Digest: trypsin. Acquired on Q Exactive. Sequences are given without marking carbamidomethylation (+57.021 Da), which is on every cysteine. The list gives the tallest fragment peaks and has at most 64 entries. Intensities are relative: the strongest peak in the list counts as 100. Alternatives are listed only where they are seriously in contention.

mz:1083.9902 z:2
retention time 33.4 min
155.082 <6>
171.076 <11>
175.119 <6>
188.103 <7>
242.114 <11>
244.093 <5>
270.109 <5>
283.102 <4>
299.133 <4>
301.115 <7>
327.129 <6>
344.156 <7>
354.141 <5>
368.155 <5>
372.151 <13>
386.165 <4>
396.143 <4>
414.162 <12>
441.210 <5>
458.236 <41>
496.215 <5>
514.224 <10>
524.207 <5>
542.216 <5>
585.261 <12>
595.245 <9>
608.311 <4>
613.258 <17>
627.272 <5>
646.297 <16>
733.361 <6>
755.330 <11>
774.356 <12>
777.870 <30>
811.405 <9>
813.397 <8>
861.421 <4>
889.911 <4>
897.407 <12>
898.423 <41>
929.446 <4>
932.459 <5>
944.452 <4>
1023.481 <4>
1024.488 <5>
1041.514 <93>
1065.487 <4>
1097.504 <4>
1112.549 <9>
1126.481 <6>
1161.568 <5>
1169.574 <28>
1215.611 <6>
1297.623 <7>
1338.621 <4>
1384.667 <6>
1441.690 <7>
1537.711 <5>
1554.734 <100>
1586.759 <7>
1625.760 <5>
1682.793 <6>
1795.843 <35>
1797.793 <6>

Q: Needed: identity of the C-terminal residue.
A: Arginine, R.

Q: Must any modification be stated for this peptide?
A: Reportable modification: yes; oxidation on P6 and oxidation on P9.

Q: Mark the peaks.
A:
  155.08 int(PG)
  171.08 int(P(+15.99)G)
  175.12 y1
  242.11 int(GAP(+15.99))
  244.09 b3
  283.10 b4-H2O
  299.13 int(GAP(+15.99)G)
  301.12 b4
  344.16 y3-NH3
  354.14 b5-H2O
  372.15 b5
  386.17 int(P(+15.99)GSQ)
  441.21 y4-NH3
  458.24 y4
  514.22 a7
  524.21 b7-H2O
  542.22 b7
  585.26 a8
  595.25 b8-H2O
  613.26 b8
  646.30 y6
  774.36 y7
  777.87 y16²⁺
  889.91 y19-NH3²⁺
  898.42 y19²⁺
  1024.49 y10-NH3
  1041.51 y10
  1112.55 y11
  1126.48 b14
  1169.57 y12
  1297.62 y13
  1384.67 y14
  1441.69 y15
  1537.71 y16-NH3
  1554.73 y16
  1625.76 y17
  1682.79 y18
  1795.84 y19

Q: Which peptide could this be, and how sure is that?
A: GDAGAP(+15.99)GAP(+15.99)GSQGAPGLQGMPGER (0.90)

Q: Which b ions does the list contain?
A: b3, b4, b5, b7, b8 and b14.

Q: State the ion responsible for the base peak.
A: The ion observed at m/z 1554.734 is y16. It represents the last 16 residues (PGSQGAPGLQGMPGER), charge 1+.

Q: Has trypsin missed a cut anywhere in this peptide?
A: Missed sites: 0.

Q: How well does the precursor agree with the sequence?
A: The m/z calculates to 1083.9953, so the error is -4.7 ppm.